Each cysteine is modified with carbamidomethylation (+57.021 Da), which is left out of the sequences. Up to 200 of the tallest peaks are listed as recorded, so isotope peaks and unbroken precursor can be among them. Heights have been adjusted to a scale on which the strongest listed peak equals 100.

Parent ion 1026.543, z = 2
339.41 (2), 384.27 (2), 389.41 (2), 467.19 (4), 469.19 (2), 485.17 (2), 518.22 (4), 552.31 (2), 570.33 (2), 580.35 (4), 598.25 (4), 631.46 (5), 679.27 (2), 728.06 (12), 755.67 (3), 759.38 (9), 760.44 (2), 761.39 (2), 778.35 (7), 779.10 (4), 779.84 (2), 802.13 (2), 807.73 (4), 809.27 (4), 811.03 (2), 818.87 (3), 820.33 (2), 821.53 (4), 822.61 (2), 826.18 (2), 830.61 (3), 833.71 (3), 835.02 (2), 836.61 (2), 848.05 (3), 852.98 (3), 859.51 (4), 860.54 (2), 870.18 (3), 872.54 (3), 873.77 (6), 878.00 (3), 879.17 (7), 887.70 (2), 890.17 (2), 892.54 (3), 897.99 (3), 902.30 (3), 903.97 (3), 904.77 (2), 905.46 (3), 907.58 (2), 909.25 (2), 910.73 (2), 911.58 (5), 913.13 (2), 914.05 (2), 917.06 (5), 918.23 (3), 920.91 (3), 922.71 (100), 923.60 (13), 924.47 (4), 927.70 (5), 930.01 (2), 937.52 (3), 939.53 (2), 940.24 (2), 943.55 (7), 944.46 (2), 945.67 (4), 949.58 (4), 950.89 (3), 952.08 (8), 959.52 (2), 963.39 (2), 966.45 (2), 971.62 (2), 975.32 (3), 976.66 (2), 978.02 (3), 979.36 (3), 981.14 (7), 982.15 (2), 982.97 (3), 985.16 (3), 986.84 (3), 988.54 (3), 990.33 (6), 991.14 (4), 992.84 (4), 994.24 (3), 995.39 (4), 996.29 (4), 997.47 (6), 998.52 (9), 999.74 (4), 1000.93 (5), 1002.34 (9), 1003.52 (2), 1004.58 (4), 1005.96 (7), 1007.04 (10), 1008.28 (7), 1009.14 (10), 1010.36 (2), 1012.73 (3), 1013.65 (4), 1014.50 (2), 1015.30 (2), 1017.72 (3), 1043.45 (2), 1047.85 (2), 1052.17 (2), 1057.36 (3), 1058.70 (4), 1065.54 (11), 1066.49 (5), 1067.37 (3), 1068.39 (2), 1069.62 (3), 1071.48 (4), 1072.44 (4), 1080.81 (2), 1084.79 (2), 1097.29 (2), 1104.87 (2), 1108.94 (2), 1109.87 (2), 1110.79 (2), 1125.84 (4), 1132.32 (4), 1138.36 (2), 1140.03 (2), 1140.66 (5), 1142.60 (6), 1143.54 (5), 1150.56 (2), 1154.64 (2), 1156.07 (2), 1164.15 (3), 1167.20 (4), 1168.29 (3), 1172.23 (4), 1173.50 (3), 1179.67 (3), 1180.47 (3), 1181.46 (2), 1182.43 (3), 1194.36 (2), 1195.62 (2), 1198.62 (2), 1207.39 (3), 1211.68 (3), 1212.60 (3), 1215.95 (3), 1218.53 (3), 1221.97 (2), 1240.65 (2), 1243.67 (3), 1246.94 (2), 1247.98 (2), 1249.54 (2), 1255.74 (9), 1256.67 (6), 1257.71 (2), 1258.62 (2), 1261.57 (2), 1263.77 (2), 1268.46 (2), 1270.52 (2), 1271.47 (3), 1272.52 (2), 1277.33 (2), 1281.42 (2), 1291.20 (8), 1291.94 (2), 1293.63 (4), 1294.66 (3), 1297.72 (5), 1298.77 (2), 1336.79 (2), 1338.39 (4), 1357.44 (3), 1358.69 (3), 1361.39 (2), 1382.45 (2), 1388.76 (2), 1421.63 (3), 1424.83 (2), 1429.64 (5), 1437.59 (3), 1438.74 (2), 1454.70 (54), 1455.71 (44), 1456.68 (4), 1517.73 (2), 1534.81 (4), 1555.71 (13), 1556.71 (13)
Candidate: YGYITPSQAQAIQLEITR
Confidence: almost certain
Elemental formula: C92H146N24O29; Monoisotopic mass: 2051.0688 Da; Share of listed intensity explained: 22%; Bonds covered: 8 of 17; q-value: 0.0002; Protein: Acyl-coenzyme A oxidase (KP509_11G062900, A0A8T2TVZ3); Position in protein: 622-639; Taxon: Ceratopteris richardii; Order taken from the database: Y1-I4, P6-Q8, A9-Q10, E15-R18
Peak annotations: [(518.22, "y4"), (759.38, "y6"), (872.54, "y7"), (943.55, "y8"), (1142.60, "y10"), (1454.70, "y13"), (728.06, "y13^2"), (1555.71, "y14"), (598.25, "b5"), (1293.63, "b12"), (1421.63, "b13"), (1534.81, "b14"), (963.39, "b9-H2O"), (469.19, "a4"), (760.44, "y6 M+1"), (944.46, "y8 M+1"), (1143.54, "y10 M+1"), (1294.66, "b12 M+1"), (1455.71, "y13 M+1"), (1556.71, "y14 M+1")]

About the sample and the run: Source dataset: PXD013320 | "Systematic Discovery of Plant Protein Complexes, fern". This sample is of Ceratopteris richardii origin. Conditions of this sample: run type: fraction series; material: frond extract; extract: native extract, size exclusion chromatography. Proteolysis was carried out with trypsin. Instrument for these spectra: Orbitrap Fusion. Fragment m/z values are accurate only to about 0.5.